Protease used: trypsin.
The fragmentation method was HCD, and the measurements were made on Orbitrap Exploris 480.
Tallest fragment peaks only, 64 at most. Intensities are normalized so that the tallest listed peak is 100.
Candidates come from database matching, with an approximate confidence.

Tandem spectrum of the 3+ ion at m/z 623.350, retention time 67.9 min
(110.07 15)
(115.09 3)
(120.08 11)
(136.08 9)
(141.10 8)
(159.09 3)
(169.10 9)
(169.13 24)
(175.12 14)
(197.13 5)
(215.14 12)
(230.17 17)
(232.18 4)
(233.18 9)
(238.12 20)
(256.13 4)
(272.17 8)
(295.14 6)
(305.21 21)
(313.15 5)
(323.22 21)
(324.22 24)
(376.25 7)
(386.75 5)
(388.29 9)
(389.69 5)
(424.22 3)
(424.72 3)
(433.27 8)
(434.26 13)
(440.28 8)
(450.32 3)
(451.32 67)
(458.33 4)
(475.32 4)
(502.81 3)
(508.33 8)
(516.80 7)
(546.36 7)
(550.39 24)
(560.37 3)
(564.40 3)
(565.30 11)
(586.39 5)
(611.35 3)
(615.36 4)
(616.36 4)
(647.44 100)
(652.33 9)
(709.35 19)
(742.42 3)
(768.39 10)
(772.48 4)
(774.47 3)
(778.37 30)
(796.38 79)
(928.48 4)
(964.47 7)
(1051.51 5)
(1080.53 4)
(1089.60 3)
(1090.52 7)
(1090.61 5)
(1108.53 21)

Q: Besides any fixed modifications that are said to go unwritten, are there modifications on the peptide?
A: Yes. On the peptide: a TMTpro tag on the N-terminus and a TMTpro tag on K13.

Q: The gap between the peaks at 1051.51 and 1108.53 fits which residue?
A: The observed gap, 57.02, agrees with the residue mass of glycine (G), 57.02.

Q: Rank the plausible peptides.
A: [+304.2071]-EMSGSPASGIPVK[+304.2071]
Confidence: confident, 99%

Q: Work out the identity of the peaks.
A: 647.44 is y3; 796.38 is b5; 451.32 is y1; 778.37 is b5-H2O; 550.39 is y2; 324.22 is y3 2+; 169.13 is int. PV-CO; 1108.53 is b9; 305.21 is whole tag; 238.12 is int. SPA-H2O; 709.35 is b4; 434.26 is b1; 565.30 is b2; 768.39 is a5; 652.33 is b3; 169.10 is int. PA; 141.10 is int. PA-CO; 964.47 is b7; 1090.52 is b9-H2O; 313.15 is int. GSPA; 1051.51 is b8; 197.13 is int. PV; 256.13 is int. SPA; 1080.53 is a9

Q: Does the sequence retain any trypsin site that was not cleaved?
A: No site was missed.

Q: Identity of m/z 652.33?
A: m/z 652.33: b3, the first 3 residues (EMS), charge 1+.

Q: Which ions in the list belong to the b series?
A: b1, b2, b3, b4, b5, b7, b8 and b9.

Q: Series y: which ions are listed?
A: y1, y2 and y3.